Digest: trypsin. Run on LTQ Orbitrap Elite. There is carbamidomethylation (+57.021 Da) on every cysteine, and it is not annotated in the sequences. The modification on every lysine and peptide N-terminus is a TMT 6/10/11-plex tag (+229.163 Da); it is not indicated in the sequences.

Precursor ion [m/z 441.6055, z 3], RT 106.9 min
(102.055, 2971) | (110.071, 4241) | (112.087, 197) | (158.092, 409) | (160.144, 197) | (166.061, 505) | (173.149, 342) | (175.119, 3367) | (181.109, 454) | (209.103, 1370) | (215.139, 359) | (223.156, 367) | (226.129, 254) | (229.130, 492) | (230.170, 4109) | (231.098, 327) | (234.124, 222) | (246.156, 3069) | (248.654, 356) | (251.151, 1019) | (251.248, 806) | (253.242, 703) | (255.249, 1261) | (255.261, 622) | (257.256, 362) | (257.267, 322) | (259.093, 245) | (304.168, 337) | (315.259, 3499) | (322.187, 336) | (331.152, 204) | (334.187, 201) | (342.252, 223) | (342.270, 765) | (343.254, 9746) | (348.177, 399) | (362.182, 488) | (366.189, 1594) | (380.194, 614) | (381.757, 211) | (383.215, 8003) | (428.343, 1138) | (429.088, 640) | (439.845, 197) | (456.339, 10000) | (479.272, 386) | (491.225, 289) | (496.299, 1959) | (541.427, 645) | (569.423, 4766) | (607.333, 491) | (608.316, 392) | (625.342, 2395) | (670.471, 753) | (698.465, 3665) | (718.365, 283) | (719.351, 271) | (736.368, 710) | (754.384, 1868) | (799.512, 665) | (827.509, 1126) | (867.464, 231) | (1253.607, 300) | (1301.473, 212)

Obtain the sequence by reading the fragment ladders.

The precursor at m/z 441.6055, charge 3+, has a neutral mass of 1321.795 Da.

Reading from the C-terminal end, the y series starts at water plus a proton (19.018):
y1 175.119: +156.101 = R
y2 246.156: +71.037 = A
y3 383.215: +137.059 = H
y4 496.299: +113.084 = L/I
y5 625.342: +129.043 = E
y6 754.384: +129.042 = E
y7 867.464: +113.080 = L/I
The whole peptide (MH+) lies 455.34 above the last y ion, matching possibly L/I + L/I, after taking off the terminal +229.16

Take a proton (1.007) as the start and read the b series from the N-terminus:
b1 343.254: +342.247 = L/I with the terminal +229.16
b2 456.339: +113.085 = L/I
b3 569.423: +113.084 = L/I
b4 698.465: +129.042 = E
b5 827.509: +129.044 = E

ILLEELHAR, calculated mass 1321.792 Da, is the peptide that was matched. Caveat: nothing in these steps tells L from I.

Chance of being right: 90%
Runners-up: IILEELHAR (5%)
Assigned peaks under the best match:
| m/z | ion |
|---|---|
| 456.339 | b2 |
| 343.254 | b1 |
| 383.215 | y3 |
| 569.423 | b3 |
| 110.071 | imm(H) |
| 230.170 | intact tag |
| 698.465 | b4 |
| 315.259 | a1 |
| 175.119 | y1 |
| 246.156 | y2 |
| 102.055 | imm(E) |
| 625.342 | y5 |
| 496.299 | y4 |
| 754.384 | y6 |
| 366.189 | y3-17 |
| 209.103 | internal-HA |
| 428.343 | a2 |
| 827.509 | b5 |
| 251.151 | internal-LH |
| 670.471 | a4 |
| 736.368 | y6-18 |
| 799.512 | a5 |
| 541.427 | a3 |
| 380.194 | internal-ELH |
| 229.130 | y2-17 |
| 607.333 | y5-18 |
| 362.182 | internal-ELH-18 |
| 181.109 | internal-HA-28 |
| 158.092 | y1-17 |
| 608.316 | y5-17 |
| 479.272 | y4-17 |
| 223.156 | internal-LH-28 |
| 248.654 | y4^2 |
| 304.168 | y5-18^2 |
| 322.187 | internal-LHA |
| 231.098 | internal-EE-28 |
| 259.093 | internal-EE |
| 867.464 | y7 |
| 112.087 | imm(R-17) |